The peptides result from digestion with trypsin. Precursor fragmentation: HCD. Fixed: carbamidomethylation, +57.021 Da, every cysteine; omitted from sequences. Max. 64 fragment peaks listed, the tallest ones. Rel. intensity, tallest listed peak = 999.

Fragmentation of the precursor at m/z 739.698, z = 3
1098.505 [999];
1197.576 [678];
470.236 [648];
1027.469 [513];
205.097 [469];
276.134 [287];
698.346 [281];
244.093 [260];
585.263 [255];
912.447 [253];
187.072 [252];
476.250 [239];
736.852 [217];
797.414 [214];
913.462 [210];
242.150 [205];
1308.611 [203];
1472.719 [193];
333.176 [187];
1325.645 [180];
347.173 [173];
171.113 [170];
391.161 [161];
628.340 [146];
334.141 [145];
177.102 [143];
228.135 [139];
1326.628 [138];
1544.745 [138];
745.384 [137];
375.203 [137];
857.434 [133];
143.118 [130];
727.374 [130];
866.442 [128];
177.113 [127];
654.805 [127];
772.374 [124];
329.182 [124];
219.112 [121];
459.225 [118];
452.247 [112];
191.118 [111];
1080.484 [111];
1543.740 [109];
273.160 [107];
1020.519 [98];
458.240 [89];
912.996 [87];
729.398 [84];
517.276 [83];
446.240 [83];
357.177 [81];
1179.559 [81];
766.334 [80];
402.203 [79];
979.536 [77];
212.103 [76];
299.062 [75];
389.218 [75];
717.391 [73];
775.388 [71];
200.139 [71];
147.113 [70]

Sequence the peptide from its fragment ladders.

In neutral form, the 3+ precursor at m/z 739.698 has a mass of 2216.072 Da.

y-ion ladder, read starting at the C-terminus, from H2O plus a proton (19.018):
y1 147.113: +128.095 = K
y? 333.176: +186.063 = possibly W, or A + D, or E + G (order not shown)
y? 470.236: +137.060 = H
y? 585.263: +115.027 = D
y? 698.346: +113.083 = L/I
y? 797.414: +99.068 = V
y? 912.447: +115.033 = D
y? 1027.469: +115.022 = D
y? 1098.505: +71.036 = A
y? 1197.576: +99.071 = V
y? 1325.645: +128.069 = Q
y? 1472.719: +147.074 = F
y? 1543.740: +71.021 = A
From the end of the y ladder to the whole peptide (MH+): 673.34 = a gap (residues unknown)

Reading the b ions from the N-terminus, with a proton (1.007) as the start:
b2 205.097: +204.090 = possibly F + G (order not shown)
b3 334.141: +129.044 = E
b4 391.161: +57.020 = G
b? 745.384: +354.223 = a gap (residues unknown)
b? 1020.519: +275.135 = possibly F + Q, or K + M(+15.99) (order not shown)

Between the cleavages of b 391.161 and y 1543.740, by the precursor mass: 283.19 = a gap (residues unknown)

Reading, N- to C-terminus: [gap 204.090]EG[gap 283.19]AFQVADDVLDH[gap 186.063]K (unresolved stretches are given as masses). I and L are not distinguished.

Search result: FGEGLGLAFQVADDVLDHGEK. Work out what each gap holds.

204.090 = FG (calculated 204.090)
283.19 = LGL (calculated 283.190)
186.063 = GE (calculated 186.064)
The whole peptide comes to 2216.075 Da, against 2216.072 measured.

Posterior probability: 99%
Marked peaks: 147.113: y1 | 333.176: y3 | 470.236: y4 | 585.263: y5 | 698.346: y6 | 797.414: y7 | 912.447: y8 | 1027.469: y9 | 1098.505: y10 | 1197.576: y11 | 1325.645: y12 | 1472.719: y13 | 736.852: y13++ | 1543.740: y14 | 772.374: y14++ | 857.434: y16++ | 205.097: b2 | 334.141: b3 | 391.161: b4 | 745.384: b8 | 1020.519: b10 | 1080.484: y10-H2O | 1179.559: y11-H2O | 1308.611: y12-NH3 | 654.805: y12-NH3++ | 727.374: b8-H2O | 177.102: a2 | 717.391: a8 | 143.118: internal-GL-CO | 171.113: internal-GL | 187.072: internal-GE | 191.118: internal-AF-CO | 200.139: internal-QV-CO | 219.112: internal-AF | 228.135: internal-QV | 242.150: internal-GLA | 244.093: internal-GEG | 276.134: internal-FQ | 347.173: internal-AFQ | 357.177: internal-GEGL | 375.203: internal-FQV | 389.218: internal-GLAF | 446.240: internal-AFQV | 1544.745: y14 M+1